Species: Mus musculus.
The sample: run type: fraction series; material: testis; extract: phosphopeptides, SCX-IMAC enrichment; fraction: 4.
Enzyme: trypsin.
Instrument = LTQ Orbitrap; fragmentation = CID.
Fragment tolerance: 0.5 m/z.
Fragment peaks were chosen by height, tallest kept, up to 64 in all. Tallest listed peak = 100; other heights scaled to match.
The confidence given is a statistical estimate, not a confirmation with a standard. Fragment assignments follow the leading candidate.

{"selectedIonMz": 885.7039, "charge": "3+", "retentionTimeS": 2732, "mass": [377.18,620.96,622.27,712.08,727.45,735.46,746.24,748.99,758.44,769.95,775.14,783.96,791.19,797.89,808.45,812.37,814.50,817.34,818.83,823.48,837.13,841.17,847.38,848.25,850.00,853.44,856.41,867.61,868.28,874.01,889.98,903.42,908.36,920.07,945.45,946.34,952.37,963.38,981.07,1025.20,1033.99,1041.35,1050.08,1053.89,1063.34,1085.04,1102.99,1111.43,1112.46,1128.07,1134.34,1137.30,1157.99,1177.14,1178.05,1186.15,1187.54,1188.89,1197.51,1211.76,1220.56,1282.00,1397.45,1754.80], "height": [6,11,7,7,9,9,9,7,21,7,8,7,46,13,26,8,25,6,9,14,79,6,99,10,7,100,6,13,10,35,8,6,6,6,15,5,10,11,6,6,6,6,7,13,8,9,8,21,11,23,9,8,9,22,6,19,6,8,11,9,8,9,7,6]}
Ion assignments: 945.45 [y(8)] | 735.46 [y(12)^2] | 783.96 [y(13)^2] | 867.61 [y(14)^2] | 952.37 [y(16)^2] | 981.07 [y(17)^2] | 1111.43 [y(20)^2] | 1177.14 [y(21)^2] | 1220.56 [y(22)^2] | 1186.15 [b(12)] | 903.42 [y(16)-98^2] | 1128.07 [y(21)-98^2] | 1197.51 [b(22)-18^2] | 853.44 [prec-98^3] | 946.34 [y(8) M+1]
Best candidate: TNSMSSSGLGS[Phospho]PNRSS[Phospho]PSIIC[Carbamidomethyl]MPK
Match confidence: 0.65
Also possible: TNSMSSSGLGS[Phospho]PNRS[Phospho]SPSIIC[Carbamidomethyl]MPK - 0.10; TNSMSSSGLGSPNRS[Phospho]S[Phospho]PSIIC[Carbamidomethyl]MPK - 0.05
The site of the modification is ambiguous.
Neutral mass: 2654.090 Da